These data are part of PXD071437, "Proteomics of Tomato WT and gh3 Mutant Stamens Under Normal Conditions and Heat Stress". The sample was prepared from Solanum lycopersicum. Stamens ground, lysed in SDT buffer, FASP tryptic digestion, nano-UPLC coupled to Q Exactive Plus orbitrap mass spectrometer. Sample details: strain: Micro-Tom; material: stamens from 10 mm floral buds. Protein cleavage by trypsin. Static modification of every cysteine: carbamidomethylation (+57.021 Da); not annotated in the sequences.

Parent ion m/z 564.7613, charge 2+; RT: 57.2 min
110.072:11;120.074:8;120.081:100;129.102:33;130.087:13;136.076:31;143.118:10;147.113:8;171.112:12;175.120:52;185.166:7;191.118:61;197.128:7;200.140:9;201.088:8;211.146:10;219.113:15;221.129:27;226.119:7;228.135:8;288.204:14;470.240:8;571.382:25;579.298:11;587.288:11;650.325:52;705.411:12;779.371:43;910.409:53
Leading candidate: AFMEAEFQR (very strong)
Modifications: none
Molecular formula: C50H73N13O15S
Share of listed intensity explained: 58%
Protein: V-type proton ATPase subunit G (LOC101254490, A0A3Q7GPN6)
Taxon: Solanum lycopersicum
Measured neutral mass: 1127.508 Da
Order not fixed by the main ion series: A1-F2, A5-Q8
Peak annotations:
| m/z | ion |
|---|---|
| 120.081 | immonium F |
| 175.120 | y1 |
| 191.118 | a2 |
| 201.088 | internal-EA |
| 219.113 | b2 |
| 650.325 | y5 |
| 779.371 | y6 |
| 910.409 | y7 |